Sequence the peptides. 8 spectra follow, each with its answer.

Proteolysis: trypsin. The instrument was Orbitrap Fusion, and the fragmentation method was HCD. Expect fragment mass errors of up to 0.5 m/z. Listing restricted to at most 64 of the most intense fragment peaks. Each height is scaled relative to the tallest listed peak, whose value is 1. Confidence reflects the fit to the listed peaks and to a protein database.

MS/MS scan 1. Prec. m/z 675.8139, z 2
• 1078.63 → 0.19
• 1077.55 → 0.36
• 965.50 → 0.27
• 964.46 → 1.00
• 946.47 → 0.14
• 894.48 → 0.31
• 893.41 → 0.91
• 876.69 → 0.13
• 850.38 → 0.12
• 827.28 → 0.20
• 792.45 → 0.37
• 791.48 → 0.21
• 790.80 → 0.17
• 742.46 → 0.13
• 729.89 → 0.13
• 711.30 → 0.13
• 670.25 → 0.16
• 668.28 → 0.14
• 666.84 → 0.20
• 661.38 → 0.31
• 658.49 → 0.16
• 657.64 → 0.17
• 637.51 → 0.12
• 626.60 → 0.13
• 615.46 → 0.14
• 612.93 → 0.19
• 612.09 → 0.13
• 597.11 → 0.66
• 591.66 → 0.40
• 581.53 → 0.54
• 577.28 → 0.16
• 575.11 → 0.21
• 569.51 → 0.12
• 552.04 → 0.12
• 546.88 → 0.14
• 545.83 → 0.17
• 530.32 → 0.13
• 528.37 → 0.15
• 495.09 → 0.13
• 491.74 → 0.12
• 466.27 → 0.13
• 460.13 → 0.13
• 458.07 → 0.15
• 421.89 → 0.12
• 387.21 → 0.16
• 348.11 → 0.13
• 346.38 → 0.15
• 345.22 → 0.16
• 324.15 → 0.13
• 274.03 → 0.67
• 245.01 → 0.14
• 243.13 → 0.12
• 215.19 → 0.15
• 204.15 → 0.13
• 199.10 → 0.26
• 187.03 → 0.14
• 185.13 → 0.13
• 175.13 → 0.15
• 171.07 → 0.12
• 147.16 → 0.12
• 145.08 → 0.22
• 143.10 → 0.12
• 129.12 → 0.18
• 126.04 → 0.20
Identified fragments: y(1) +R = 175.13, y(5) = 661.38, y(6) +M = 792.45, y(7) +T = 893.41, y(8) +A = 964.46, y(9) +L = 1077.55, b(2) +SG = 145.08, b(3) +E = 274.03, b(4) +L = 387.21, y(8)-H2O = 946.47, precursor-H2O 2+ = 666.84, y(7) 13C = 894.48, y(8) 13C = 965.50, y(9) 13C = 1078.63
Candidate: SGELATMDELER (confidence 99%)
Modifications: none
Molecular formula: C54H91N15O23S
Theoretical neutral mass: 1349.6133 Da
Cleavages seen: 7 of 11

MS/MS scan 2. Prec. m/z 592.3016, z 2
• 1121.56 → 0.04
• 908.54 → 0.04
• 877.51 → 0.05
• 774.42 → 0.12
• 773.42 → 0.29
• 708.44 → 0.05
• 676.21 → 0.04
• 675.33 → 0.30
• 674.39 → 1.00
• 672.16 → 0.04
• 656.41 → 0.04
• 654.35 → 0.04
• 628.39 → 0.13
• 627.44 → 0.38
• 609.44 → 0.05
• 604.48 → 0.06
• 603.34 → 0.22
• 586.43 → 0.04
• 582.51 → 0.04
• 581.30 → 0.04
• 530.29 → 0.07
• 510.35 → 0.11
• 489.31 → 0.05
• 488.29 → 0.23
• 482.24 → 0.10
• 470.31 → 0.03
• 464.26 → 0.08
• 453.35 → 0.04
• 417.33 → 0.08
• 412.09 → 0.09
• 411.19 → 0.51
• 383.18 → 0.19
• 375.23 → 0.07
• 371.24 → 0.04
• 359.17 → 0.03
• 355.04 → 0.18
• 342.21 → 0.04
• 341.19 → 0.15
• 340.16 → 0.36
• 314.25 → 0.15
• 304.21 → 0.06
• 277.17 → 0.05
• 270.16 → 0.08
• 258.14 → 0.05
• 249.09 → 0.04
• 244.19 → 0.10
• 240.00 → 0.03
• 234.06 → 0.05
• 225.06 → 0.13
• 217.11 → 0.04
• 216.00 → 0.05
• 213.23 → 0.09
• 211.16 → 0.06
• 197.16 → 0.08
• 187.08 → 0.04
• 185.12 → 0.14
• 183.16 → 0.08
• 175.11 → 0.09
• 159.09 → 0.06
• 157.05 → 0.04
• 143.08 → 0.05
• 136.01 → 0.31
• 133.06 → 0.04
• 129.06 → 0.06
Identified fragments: y(1) +R = 175.11, y(2) +E = 304.21, y(3) +A = 375.23, y(4) +L = 488.29, y(5) +D = 603.34, y(6) +A = 674.39, y(7) +V = 773.42, b(2) +[Gln->pyro-Glu]-QL = 225.06, b(3) +D = 340.16, b(4) +A = 411.19, b(5) +V = 510.35, b(6) +A = 581.30, y(1)-H2O = 157.05, y(4)-H2O = 470.31, y(6)-H2O = 656.41, a(2) = 197.16, a(4) = 383.18, a(5) = 482.24, b(4) 13C = 412.09, y(4) 13C = 489.31, y(5) 13C = 604.48, y(6) 13C = 675.33, y(7) 13C = 774.42
Candidate: [Gln->pyro-Glu]-QLDAVADLAER (confidence 99%)
Modifications: cyclisation to pyroglutamate on the N-terminus
Molecular formula: C50H82N14O19
Theoretical neutral mass: 1182.5881 Da
Cleavages seen: 9 of 10

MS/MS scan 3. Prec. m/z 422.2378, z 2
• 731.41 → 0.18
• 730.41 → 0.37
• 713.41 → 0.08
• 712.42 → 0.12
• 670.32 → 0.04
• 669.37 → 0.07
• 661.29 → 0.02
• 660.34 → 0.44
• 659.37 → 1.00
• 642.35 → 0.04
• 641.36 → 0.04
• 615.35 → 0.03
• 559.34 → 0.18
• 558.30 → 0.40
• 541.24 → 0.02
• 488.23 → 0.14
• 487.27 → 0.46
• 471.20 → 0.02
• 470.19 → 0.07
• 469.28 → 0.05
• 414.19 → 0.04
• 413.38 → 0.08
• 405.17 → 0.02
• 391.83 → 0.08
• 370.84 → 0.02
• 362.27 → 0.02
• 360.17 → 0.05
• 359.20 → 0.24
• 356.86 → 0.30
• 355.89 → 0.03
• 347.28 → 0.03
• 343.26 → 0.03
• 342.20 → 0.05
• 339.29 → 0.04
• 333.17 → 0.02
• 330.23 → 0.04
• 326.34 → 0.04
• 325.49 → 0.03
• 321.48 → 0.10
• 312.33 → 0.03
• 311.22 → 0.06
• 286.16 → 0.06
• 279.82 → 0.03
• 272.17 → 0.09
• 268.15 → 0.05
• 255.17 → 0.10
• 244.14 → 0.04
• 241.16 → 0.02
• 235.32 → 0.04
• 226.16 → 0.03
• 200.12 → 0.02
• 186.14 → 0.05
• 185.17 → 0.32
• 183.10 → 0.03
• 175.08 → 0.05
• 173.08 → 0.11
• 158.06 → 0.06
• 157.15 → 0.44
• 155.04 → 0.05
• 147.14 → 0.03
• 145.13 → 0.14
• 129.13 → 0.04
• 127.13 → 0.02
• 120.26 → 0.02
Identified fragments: y(1) +R = 175.08, y(2) +P = 272.17, y(3) +S = 359.20, y(4) +Q = 487.27, y(5) +A = 558.30, y(6) +T = 659.37, y(7) +A = 730.41, b(2) +LA = 185.17, b(3) +T = 286.16, b(7) = 669.37, y(2)-NH3 = 255.17, y(3)-NH3 = 342.20, y(4)-H2O = 469.28, y(4)-NH3 = 470.19, y(5)-NH3 = 541.24, y(7)-H2O = 712.42, y(7)-H2O 2+ = 356.86, b(3)-H2O = 268.15, b(4)-H2O = 339.29, a(2) = 157.15, y(3) 13C = 360.17, y(4)-NH3 13C = 471.20, y(4) 13C = 488.23, y(5) 13C = 559.34, y(6) 13C = 660.34, y(7) 13C = 731.41
Candidate: LATAQSPR (confidence 99%)
Modifications: none
Molecular formula: C35H62N12O12
Theoretical neutral mass: 842.4610 Da
Cleavages seen: 7 of 7

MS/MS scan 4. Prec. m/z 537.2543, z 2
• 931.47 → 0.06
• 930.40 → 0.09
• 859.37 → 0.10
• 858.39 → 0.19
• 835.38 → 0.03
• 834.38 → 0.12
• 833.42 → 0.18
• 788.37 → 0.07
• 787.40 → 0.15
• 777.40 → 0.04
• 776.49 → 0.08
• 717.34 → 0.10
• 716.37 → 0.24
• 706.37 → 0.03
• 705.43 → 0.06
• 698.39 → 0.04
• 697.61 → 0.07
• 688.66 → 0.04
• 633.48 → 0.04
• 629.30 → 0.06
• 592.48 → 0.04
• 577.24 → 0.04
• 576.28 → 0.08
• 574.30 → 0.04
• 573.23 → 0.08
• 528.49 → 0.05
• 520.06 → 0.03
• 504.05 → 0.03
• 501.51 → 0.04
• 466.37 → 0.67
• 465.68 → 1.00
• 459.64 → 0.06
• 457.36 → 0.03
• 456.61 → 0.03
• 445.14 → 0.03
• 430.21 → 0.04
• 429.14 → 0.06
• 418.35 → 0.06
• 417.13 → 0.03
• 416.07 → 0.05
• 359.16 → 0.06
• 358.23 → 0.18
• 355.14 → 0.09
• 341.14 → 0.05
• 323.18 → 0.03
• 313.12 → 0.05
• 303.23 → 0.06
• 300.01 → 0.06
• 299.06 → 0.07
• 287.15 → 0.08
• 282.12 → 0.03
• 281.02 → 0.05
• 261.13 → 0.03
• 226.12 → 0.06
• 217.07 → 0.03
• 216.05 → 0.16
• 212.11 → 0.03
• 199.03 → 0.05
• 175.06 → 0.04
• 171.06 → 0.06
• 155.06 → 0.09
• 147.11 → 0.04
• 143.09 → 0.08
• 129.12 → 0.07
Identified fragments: y(1) +R = 175.06, y(4) +SGF = 466.37, y(5) +Y = 629.30, y(6) +S = 716.37, y(7) +A = 787.40, y(8) +A = 858.39, b(2) +TN = 216.05, b(3) +A = 287.15, b(4) +A = 358.23, b(5) +S = 445.14, b(2)-NH3 = 199.03, b(4)-NH3 = 341.14, b(4) 13C = 359.16, y(6) 13C = 717.34, y(7) 13C = 788.37, y(8) 13C = 859.37
Candidate: TNAASYSGFR (confidence 99%)
Modifications: none
Molecular formula: C46H68N14O16
Theoretical neutral mass: 1072.4938 Da
Cleavages seen: 6 of 9

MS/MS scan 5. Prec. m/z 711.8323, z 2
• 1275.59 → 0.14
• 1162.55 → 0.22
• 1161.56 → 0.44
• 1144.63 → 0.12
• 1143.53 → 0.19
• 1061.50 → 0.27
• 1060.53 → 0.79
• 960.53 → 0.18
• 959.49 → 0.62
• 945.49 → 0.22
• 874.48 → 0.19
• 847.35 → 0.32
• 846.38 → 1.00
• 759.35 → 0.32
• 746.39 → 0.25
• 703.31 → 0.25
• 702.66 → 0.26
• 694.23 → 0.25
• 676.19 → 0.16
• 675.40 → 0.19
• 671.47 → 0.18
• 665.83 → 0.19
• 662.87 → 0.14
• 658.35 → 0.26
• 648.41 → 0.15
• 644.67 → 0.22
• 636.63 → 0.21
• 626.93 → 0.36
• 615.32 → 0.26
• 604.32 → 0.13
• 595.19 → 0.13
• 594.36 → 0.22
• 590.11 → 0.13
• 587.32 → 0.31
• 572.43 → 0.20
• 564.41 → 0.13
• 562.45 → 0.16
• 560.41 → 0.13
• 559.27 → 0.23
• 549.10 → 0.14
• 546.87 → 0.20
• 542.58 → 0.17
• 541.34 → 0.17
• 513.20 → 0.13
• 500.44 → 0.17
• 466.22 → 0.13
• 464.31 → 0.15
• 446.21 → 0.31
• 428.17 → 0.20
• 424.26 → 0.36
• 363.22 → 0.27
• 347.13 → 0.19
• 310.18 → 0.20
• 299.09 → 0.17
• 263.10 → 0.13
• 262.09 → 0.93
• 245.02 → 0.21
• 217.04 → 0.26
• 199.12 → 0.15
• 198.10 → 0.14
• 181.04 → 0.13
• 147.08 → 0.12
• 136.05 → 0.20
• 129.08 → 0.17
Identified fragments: y(1) +K = 147.08, y(2) +Y = 310.18, y(3) +N = 424.26, y(4) +Y = 587.32, y(5) +A = 658.35, y(6) +T = 759.35, y(7) +S = 846.38, y(8) +L = 959.49, y(9) +T = 1060.53, y(10) +T = 1161.56, y(11) +N = 1275.59, b(2) +M[Oxidation]N = 262.09, b(3) +T = 363.22, b(4) +T = 464.31, y(1)-H2O = 129.08, y(10)-H2O = 1143.53, b(2)-NH3 = 245.02, b(4)-H2O = 446.21, b(5)-H2O = 559.27, imm Y = 136.05, y(7) 13C = 847.35, y(8) 13C = 960.53, y(9) 13C = 1061.50, y(10)-H2O 13C = 1144.63, y(10) 13C = 1162.55
Candidate: M[Oxidation]NTTLSTAYNYK (confidence 99%)
Modifications: oxidation on M1
Molecular formula: C61H95N15O22S
Theoretical neutral mass: 1421.6497 Da
Cleavages seen: 11 of 11

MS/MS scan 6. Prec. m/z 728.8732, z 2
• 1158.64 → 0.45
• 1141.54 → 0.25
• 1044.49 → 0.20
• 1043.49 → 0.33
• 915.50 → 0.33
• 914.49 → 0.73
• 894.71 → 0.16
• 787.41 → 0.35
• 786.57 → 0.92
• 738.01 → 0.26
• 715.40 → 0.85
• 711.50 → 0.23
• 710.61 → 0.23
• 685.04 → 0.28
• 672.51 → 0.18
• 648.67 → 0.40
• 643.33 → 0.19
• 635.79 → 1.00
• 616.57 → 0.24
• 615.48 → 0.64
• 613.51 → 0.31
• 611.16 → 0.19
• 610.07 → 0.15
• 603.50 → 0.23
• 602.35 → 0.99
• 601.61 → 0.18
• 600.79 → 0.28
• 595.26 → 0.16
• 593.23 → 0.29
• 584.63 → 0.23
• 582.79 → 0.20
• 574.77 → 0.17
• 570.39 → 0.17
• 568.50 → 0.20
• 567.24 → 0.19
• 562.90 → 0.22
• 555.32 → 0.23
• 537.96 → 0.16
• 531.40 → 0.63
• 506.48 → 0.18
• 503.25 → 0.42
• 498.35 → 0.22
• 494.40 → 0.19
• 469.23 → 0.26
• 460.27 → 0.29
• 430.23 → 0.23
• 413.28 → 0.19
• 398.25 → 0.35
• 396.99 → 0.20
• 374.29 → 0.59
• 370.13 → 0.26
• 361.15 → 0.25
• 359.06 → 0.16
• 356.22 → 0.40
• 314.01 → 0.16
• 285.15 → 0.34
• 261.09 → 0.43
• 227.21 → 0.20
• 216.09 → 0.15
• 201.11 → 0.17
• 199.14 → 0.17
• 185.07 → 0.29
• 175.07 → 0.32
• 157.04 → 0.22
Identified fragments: y(1) +R = 175.07, y(3) +AD = 361.15, y(4) +V = 460.27, y(5) +A = 531.40, y(6) +A = 602.35, y(7) +L = 715.40, y(8) +A = 786.57, y(9) +Q = 914.49, y(10) +E = 1043.49, y(11) +D = 1158.64, y(13) 2+ +AN = 672.51, b(2) +LA = 185.07, y(11)-NH3 = 1141.54, a(6) = 643.33, a(2) or y(1)-H2O = 157.04, y(6) 13C = 603.50, y(8) 13C = 787.41, y(9) 13C = 915.50, y(10) 13C = 1044.49
Candidate: LANDEQALAAVADR (confidence 99%)
Modifications: none
Molecular formula: C60H101N19O23
Theoretical neutral mass: 1455.7318 Da
Cleavages seen: 12 of 13

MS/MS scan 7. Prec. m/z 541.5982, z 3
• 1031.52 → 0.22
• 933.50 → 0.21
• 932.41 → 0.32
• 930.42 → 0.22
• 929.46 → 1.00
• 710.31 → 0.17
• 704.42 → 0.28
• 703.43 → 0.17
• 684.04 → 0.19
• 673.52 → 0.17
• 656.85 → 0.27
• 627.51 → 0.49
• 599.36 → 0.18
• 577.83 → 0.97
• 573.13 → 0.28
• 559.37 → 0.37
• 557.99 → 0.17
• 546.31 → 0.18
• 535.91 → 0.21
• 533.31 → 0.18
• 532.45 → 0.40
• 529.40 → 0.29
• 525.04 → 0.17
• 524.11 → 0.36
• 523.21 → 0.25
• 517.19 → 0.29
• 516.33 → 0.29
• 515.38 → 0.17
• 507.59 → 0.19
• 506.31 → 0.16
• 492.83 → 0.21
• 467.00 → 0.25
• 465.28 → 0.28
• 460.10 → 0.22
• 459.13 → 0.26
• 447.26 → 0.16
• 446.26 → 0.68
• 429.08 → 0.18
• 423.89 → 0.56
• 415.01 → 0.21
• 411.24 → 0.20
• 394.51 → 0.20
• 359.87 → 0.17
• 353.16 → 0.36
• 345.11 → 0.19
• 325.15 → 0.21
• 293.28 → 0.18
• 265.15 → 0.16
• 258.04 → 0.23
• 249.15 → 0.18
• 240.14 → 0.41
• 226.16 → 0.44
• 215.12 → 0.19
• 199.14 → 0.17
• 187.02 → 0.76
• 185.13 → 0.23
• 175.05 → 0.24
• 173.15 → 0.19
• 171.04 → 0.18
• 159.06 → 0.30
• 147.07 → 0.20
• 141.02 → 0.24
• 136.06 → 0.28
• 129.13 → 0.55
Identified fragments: y(1) +K = 147.07, y(3) +TY = 411.24, y(8) = 932.41, y(8) 2+ = 467.00, y(9) +V = 1031.52, y(9) 2+ = 516.33, y(10) 2+ +I = 573.13, b(2) +GE = 187.02, y(1)-H2O = 129.13, b(10)-H2O 2+ = 529.40, a(2) = 159.06, precursor-H2O 3+ = 535.91, imm Y = 136.06, y(8) 13C = 933.50
Candidate: GEEYIVGQQAHTYK (confidence 99%)
Modifications: none
Molecular formula: C72H107N19O24
Theoretical neutral mass: 1621.7736 Da
Cleavages seen: 6 of 13

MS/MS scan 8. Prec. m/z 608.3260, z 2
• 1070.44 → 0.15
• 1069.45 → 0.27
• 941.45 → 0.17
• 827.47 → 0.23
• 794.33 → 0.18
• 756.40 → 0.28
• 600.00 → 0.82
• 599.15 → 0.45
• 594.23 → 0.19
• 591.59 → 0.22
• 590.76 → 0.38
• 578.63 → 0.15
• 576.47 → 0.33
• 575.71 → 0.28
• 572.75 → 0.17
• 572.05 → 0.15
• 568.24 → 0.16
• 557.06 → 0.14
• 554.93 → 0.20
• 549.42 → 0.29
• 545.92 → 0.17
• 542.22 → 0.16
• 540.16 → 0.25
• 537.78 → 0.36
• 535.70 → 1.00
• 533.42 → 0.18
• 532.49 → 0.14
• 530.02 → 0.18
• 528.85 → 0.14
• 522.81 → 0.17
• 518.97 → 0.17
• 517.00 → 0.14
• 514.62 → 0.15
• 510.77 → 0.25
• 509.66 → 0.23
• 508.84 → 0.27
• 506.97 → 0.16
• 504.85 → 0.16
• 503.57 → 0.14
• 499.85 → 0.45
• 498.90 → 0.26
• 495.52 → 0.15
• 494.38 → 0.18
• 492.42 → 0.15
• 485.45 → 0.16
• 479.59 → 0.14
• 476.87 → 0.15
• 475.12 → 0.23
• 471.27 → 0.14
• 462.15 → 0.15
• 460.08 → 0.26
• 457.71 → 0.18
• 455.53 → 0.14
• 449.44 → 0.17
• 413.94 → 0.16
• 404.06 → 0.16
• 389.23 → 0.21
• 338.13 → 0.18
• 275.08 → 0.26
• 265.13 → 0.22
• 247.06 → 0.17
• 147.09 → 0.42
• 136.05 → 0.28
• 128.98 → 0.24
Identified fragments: y(1) +K = 147.09, y(3) +GA = 275.08, y(4) +N = 389.23, y(5) +A = 460.08, b(7) = 756.40, b(8) +A = 827.47, b(9) +N = 941.45, b(10) 2+ +G = 499.85, b(11) +A = 1069.45, b(11) 2+ = 535.70, b(3)-H2O = 338.13, a(1) or y(1)-H2O = 128.98, precursor-H2O 2+ = 599.15, b(11) 13C = 1070.44
Candidate: RAQESAIANGAK (confidence 99%)
Modifications: none
Molecular formula: C49H86N18O18
Theoretical neutral mass: 1214.6367 Da
Cleavages seen: 5 of 11